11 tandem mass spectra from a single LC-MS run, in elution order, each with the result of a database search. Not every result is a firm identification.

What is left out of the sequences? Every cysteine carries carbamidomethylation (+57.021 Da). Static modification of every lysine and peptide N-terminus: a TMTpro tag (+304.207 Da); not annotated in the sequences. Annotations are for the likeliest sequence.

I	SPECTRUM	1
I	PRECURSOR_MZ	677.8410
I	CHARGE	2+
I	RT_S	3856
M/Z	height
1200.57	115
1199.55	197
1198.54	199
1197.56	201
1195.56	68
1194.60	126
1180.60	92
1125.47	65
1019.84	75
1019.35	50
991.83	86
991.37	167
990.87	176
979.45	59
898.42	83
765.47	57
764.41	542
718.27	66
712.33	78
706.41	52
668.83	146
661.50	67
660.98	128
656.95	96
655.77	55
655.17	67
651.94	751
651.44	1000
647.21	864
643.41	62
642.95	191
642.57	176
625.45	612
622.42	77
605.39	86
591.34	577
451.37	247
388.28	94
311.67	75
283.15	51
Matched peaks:
591.34 y4
706.41 y5 +D
979.45 y7 +CL
764.41 b4
1180.60 b7 +WTE
388.28 y3-NH3
668.83 parent-H2O²⁺
765.47 b4 M+1
Best candidate: ACLDWTER
Conf.: highly likely, 90%
Intensity explained: 20%

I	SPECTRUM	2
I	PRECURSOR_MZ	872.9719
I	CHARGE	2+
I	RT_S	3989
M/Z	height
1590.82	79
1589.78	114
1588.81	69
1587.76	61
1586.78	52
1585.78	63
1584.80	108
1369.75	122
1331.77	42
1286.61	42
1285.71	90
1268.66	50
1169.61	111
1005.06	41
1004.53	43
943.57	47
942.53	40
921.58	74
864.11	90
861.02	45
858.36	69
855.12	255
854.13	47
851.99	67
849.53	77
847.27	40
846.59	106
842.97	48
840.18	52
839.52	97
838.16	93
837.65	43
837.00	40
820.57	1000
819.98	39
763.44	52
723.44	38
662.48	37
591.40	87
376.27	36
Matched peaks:
723.44 y6
1169.61 y10
1268.66 y11 +V
1369.75 y12 +T
376.27 b1 +A
1004.53 b7-H2O
864.11 parent-H2O²⁺
Best candidate: ATVGEEMHALVQR
Conf.: highly likely, 90%
Intensity explained: 13%; From protein: Protein containing aminopeptidase domain (KY5_0152c, A0A291Q0F9)

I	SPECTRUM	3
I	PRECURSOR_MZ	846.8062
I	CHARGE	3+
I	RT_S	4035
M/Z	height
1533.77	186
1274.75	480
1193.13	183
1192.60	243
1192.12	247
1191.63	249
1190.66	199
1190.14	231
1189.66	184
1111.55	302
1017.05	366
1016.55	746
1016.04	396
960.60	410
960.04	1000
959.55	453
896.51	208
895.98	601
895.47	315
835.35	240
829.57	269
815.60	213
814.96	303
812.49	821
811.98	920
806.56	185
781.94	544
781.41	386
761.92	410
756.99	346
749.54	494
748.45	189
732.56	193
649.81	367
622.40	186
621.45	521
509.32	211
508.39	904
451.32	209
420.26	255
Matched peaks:
451.32 y1 +K
508.39 y2 +G
621.45 y3 +I
749.54 y4 +Q
781.41 b12²⁺
895.47 b14²⁺ +EV
959.55 b15²⁺ +Q
1016.04 b16²⁺ +I
732.56 y11²⁺ or y4-NH3
509.32 y2 M+1
622.40 y3 M+1
Best candidate: ERIDSVALSNGDEVQIGK
Conf.: highly likely, 90%
Intensity explained: 28%; From protein: FHA domain-containing protein (KY5_1113c, A0A291Q319)

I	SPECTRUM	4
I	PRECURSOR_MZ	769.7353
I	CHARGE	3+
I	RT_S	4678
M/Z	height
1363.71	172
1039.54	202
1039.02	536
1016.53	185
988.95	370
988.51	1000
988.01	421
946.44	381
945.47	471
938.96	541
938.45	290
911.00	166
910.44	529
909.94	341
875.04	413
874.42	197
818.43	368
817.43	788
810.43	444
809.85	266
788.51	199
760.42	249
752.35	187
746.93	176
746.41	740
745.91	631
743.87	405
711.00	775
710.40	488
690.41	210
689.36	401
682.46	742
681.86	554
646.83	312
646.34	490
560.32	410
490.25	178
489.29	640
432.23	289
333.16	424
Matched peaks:
333.16 y3 +TGR
432.23 y4 +V
489.29 y5 +G
560.32 y6 +A
689.36 y7 +E
760.42 y8 +A
817.43 y9 +G
945.47 y11 +GA
1016.53 y12 +A
788.51 b5
681.86 b10²⁺
710.40 b11²⁺ +G
745.91 b12²⁺ +A
874.42 b15²⁺ +GAE
910.44 b16²⁺ +A
938.96 b17²⁺ +G
988.51 b18²⁺ +V
1039.02 b19²⁺ +T
809.85 y17²⁺ or b14²⁺
490.25 y5 M+1
690.41 y7 M+1
818.43 y9 M+1
Best candidate: VALTVDCDLAGAGAEAGVTGR
Conf.: almost certain, 99%
Intensity explained: 58%; From protein: Uncharacterized protein (KY5_6578, A0A291QJB1)

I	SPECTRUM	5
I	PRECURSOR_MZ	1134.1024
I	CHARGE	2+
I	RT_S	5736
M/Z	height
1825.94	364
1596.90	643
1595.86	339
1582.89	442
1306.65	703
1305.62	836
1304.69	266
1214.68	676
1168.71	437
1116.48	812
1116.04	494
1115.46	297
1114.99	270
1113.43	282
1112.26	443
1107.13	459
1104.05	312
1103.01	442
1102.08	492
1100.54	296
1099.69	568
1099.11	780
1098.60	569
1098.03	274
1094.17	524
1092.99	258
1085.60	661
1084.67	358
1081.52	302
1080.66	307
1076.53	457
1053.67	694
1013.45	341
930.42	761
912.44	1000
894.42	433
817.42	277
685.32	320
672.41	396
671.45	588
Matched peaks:
1053.67 y11
1168.71 y12 +D
1582.89 y16
1825.94 y19 +GAD
685.32 b4
1214.68 b9
Best candidate: HGADTVVDDLGALLAEGGRP
Conf.: highly likely, 90%
Intensity explained: 15%; From protein: Beta-phosphoglucomutase (KY5_7209, A0A291QL20)

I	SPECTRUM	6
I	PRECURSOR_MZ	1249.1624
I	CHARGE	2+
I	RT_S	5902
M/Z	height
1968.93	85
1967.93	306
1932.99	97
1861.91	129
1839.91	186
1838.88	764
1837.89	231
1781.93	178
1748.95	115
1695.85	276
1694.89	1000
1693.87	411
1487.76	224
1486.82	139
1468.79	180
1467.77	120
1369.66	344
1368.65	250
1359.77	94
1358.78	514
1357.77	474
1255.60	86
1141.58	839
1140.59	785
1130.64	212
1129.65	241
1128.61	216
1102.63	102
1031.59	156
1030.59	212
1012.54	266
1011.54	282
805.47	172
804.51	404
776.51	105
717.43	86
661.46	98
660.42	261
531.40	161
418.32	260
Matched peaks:
1011.54 y9
1140.59 y10 +E
1255.60 y11 +D
1368.65 y12 +L
1467.77 y13 +V
1693.87 y15 +PE
1837.89 y17 +GS
418.32 b1 +I
531.40 b2 +L
660.42 b3 +E
717.43 b4 +G
804.51 b5 +S
1030.59 b7 +PE
1129.65 b8 +V
1357.77 b10 +LD
1486.82 b11 +E
1468.79 b11-H2O
776.51 a5
661.46 b3 M+1
805.47 b5 M+1
1031.59 b7 M+1
1130.64 b8 M+1
Best candidate: ILEGSPEVLDEGGFLAVYER
Conf.: almost certain, 99%
Intensity explained: 48%; From protein: Ferredoxin reductase (KY5_1136c, A0A291Q3V5)

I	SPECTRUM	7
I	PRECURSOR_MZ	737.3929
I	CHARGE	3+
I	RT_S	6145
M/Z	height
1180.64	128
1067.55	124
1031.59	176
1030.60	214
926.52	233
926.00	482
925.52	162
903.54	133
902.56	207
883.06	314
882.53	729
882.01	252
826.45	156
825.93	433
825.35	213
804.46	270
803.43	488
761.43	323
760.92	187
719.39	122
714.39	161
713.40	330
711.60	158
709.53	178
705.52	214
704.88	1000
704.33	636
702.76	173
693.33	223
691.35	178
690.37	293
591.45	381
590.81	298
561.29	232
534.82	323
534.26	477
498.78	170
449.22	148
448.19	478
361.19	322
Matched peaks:
361.19 y3 +EGR
448.19 y4 +S
561.29 y5 +I
690.37 y6 +E
803.43 y7 +I
902.56 y8 +V
1030.60 y9 +Q
713.40 b4
498.78 b6²⁺ +PW
1067.55 b7 +A
1180.64 b8 +I
590.81 b8²⁺
704.33 b10²⁺ +QV
760.92 b11²⁺ +I
825.93 b12²⁺ +E
882.01 b13²⁺ +I
449.22 y4 M+1
714.39 b4 M+1
804.46 y7 M+1
903.54 y8 M+1
1031.59 y9 M+1
Best candidate: GGFM(ox)PWAIQVIEISEGR
Conf.: almost certain, 99%
Intensity explained: 48%; From protein: RNA polymerase sigma-70 factor (KY5_5026c, A0A291QEY7)

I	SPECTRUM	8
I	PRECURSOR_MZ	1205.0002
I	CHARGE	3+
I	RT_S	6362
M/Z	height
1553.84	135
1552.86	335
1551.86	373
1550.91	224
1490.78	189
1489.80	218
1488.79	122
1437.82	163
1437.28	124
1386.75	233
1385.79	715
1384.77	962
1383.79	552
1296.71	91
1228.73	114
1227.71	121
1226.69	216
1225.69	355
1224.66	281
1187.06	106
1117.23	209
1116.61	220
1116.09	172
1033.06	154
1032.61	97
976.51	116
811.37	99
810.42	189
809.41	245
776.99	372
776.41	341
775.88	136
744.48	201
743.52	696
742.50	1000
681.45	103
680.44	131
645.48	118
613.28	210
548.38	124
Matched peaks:
548.38 y2 +PK
645.48 y3 +P
742.50 y4 +P
1224.66 y10
1550.91 y14
776.41 y14²⁺
1116.09 y20²⁺
1383.79 b10
1551.86 a12
Best candidate: LAELADFYGVPVQELLPGTAPGGAAEPPPK
Conf.: about even, 60%

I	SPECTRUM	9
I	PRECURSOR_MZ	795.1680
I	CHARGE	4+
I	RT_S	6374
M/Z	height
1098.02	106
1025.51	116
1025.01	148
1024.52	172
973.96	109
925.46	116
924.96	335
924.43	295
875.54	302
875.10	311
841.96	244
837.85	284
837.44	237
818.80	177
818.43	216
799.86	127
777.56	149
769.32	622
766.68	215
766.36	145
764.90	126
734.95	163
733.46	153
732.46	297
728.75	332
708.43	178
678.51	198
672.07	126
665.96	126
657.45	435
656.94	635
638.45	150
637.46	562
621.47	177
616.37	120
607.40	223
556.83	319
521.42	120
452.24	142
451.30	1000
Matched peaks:
451.30 y1 +K
637.46 y2 +W
708.43 y3 +A
837.44 y4 +E
924.43 y12²⁺
973.96 y13²⁺ +V
1024.52 y14²⁺ +T
732.46 b4
1098.02 b17²⁺
452.24 y1 M+1
638.45 y2 M+1
733.46 b4 M+1
Best candidate: TVNLPETATVEDVEEVYFEAWK
Conf.: highly likely, 90%
Intensity explained: 34%; From protein: Vitamin B12-dependent ribonucleotide reductase (KY5_5933, A0A291QGW1)

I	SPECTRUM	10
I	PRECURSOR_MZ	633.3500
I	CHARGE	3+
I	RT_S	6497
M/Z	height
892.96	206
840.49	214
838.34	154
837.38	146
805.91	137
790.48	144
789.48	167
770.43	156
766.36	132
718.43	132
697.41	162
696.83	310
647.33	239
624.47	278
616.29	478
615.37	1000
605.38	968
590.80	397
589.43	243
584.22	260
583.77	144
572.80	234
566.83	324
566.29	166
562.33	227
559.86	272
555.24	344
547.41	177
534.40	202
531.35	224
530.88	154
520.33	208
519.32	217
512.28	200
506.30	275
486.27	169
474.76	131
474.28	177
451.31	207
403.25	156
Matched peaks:
506.30 y4
605.38 y5 +V
718.43 y6 +L
789.48 y7 +A
530.88 y10²⁺ +AEA
624.47 b3 +FGD
838.34 b5 +DV
555.24 b8²⁺ +AEA
590.80 b9²⁺ +A
647.33 b10²⁺ +L
696.83 b11²⁺ +V
770.43 b12²⁺ +F
805.91 b13²⁺ +A
Best candidate: FGDDVAEAALVFALR
Conf.: highly likely, 90%
Intensity explained: 37%; From protein: Mycothiol-dependent maleylpyruvate isomerase metal-binding domain-containing protein (KY5_6709c, A0A291QJM1)

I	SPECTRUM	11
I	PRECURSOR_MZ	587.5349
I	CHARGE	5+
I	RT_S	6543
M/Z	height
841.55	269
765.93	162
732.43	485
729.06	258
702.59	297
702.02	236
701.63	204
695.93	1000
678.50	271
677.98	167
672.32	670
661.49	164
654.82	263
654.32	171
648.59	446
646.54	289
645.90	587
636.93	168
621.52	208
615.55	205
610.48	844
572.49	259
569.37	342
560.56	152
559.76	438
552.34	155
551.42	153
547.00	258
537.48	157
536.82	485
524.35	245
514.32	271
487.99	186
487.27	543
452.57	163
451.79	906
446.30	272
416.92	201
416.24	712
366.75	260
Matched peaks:
446.30 y5²⁺
524.35 y6²⁺ +R
610.48 y8²⁺ +TA
645.90 y9²⁺ +A
702.59 y10²⁺ +L
621.52 y14³⁺
661.49 b4
732.43 b5 +A
765.93 b13²⁺
Best candidate: GIDAAVAAVSEELLATARPIDDK
Conf.: almost certain, 99%
Intensity explained: 24%; From protein: Chaperonin GroEL (groEL, A0A291QDT9)

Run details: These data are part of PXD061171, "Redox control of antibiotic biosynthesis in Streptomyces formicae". The specimen is from Streptomyces formicae. The sample: material: whole-cell biomass; medium: SFM agar; time: 5 days growth. Digestion was done with trypsin. Mass spectrometer: Orbitrap Eclipse. Fragmentation method: CID. MS2 resolution: low (0.5 m/z tolerance).